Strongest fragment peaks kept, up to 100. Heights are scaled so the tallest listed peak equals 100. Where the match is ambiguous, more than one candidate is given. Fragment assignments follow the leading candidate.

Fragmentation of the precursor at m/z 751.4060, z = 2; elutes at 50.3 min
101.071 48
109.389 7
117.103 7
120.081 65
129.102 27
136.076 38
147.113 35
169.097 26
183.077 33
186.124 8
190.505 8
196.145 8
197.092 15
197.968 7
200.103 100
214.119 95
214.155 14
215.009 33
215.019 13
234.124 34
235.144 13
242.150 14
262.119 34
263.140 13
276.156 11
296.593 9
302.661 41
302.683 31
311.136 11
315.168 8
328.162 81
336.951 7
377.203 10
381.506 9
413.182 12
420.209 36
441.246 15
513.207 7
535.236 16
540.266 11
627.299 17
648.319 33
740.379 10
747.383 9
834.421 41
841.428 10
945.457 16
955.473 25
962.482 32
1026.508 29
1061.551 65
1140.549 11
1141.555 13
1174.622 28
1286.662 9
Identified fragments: y1 +K (147.11), y2 +E (276.16), y4 +SG (420.21), y5 +D (535.24), y6 +I (648.32), y7 +V (747.38), y8 +S (834.42), y9 +Q (962.48), y10 +V (1061.55), y11 +I (1174.62), b2 +AQ (200.10), b3 +Q (328.16), b4 +I (441.25), y1-H2O (129.10), y3-H2O (315.17), y9-NH3 (945.46), b2-NH3 (183.08), b3-NH3 (311.14), int. QI-CO (214.16), int. QI (242.15), Q immonium (101.07)
Peptide call: AQQIVQSVIDSGEK (probable, 90%)
Mods: none
Precursor mass error: +12.7 ppm
Order not fixed by the main ion series: A1-Q2, S11-G12

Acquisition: Recorded for this sample: organism: mouse gut metagenome; material: faeces. Proteins were digested with trypsin. Instrument: Q Exactive HF (fragmentation by HCD).